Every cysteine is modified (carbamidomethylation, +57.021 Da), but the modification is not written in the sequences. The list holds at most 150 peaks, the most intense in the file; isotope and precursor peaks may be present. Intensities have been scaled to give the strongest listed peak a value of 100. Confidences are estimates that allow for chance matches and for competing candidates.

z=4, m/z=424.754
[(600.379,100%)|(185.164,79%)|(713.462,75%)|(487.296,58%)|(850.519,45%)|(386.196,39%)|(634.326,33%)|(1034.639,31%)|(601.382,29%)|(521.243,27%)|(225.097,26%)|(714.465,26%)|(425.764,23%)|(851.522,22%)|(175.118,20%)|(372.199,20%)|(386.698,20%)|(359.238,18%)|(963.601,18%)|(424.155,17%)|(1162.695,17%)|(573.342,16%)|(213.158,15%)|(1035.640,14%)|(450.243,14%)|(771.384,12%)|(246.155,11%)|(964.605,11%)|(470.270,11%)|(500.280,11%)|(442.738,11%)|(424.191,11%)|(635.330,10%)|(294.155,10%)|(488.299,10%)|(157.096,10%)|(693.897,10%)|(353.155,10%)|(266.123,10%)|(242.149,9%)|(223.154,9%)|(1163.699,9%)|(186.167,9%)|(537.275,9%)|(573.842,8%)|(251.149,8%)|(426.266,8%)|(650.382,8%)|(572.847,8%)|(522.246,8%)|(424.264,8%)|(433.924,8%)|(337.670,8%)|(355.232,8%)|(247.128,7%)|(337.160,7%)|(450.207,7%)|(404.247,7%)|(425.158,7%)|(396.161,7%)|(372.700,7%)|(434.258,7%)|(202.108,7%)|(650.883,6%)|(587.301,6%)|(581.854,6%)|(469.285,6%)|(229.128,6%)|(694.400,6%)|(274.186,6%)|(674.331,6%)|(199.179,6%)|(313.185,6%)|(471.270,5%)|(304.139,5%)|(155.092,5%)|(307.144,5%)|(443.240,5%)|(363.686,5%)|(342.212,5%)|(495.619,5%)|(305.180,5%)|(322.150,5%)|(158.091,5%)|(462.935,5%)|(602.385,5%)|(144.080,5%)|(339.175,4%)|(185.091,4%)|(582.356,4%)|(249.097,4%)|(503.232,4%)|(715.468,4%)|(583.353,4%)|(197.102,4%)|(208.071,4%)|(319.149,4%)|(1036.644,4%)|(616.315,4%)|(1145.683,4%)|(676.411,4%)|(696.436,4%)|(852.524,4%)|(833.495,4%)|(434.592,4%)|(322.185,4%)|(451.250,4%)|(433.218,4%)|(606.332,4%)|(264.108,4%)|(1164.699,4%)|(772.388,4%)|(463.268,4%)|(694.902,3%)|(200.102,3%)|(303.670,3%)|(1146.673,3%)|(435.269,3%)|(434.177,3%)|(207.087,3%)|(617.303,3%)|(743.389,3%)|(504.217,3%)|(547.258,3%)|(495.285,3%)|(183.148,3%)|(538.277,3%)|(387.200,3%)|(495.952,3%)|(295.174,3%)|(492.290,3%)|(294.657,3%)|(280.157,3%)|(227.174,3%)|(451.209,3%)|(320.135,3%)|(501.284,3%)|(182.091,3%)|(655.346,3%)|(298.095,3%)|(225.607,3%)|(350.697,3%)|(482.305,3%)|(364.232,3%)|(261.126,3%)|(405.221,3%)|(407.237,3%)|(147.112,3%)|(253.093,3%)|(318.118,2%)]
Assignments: 157.096 = PS-CO internal, 158.091 = y1-NH3, 175.118 = y1, 185.091 = PS internal, 185.164 = a2, 186.167 = a2 13C, 197.102 = SH-CO internal, 199.179 = LL-CO internal, 200.102 = QA internal, 207.087 = SH-H2O internal, 213.158 = b2, 223.154 = IH-CO internal, 225.097 = SH internal, 227.174 = LL internal, 229.128 = y2-NH3, 242.149 = LQ internal, 246.155 = y2, 251.149 = IH internal, 266.123 = HQ internal, 304.139 = PSH-H2O internal, 313.185 = QAI internal, 322.150 = PSH internal, 322.185 = AIH internal, 337.160 = HQA internal, 342.212 = y3-NH3, 353.155 = SHQ internal, 355.232 = LLQ internal, 359.238 = y3, 364.232 = IHL internal, 424.191 = SHQA internal, 426.266 = LQIA internal, 433.924 = y11+++, 434.258 = y11+++ 13C, 434.592 = y11+++ 13C2, 435.269 = AIHL internal, 450.207 = PSHQ internal, 450.243 = HQAI internal, 451.209 = PSHQ internal 13C, 451.250 = HQAI internal 13C, 462.935 = y12+++, 463.268 = y12+++ 13C, 469.285 = y4-H2O, 470.270 = y4-NH3, 471.270 = y4-NH3 13C, 482.305 = y8++, 487.296 = y4, 488.299 = y4 13C, 492.290 = HLLQ internal, 495.285 = y13+++, 495.619 = y13+++ 13C, 495.952 = y13+++ 13C2, 521.243 = PSHQA internal, 522.246 = PSHQA internal 13C, 573.342 = y10-NH3++, 573.842 = y10-NH3++ 13C, 581.854 = y10++, 582.356 = y10++ 13C, 600.379 = y5, 601.382 = y5 13C, 602.385 = y5 13C2, 634.326 = PSHQAI internal, 635.330 = PSHQAI internal 13C, 650.382 = y11++, 650.883 = y11++ 13C, 693.897 = y12++, 694.400 = y12++ 13C, 694.902 = y12++ 13C2, 696.436 = y6-NH3, 713.462 = y6, 714.465 = y6 13C, 715.468 = y6 13C2, 833.495 = y7-NH3, 850.519 = y7, 851.522 = y7 13C, 852.524 = y7 13C2, 963.601 = y8, 964.605 = y8 13C, 1034.639 = y9, 1035.640 = y9 13C, 1036.644 = y9 13C2, 1162.695 = y10, 1163.699 = y10 13C, 1164.699 = y10 13C2
Interpretation: LVPSHQAIHLLQIAR
Certainty: high
Mods: none; Elemental formula: C77H130N24O19; Theoretical neutral mass: 1694.9944 Da; Bond coverage: 13 of 14; Neutral mass: 1694.987 Da

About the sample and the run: Digested with trypsin. The instrument in this experiment was Orbitrap Fusion Lumos; ions were fragmented by HCD.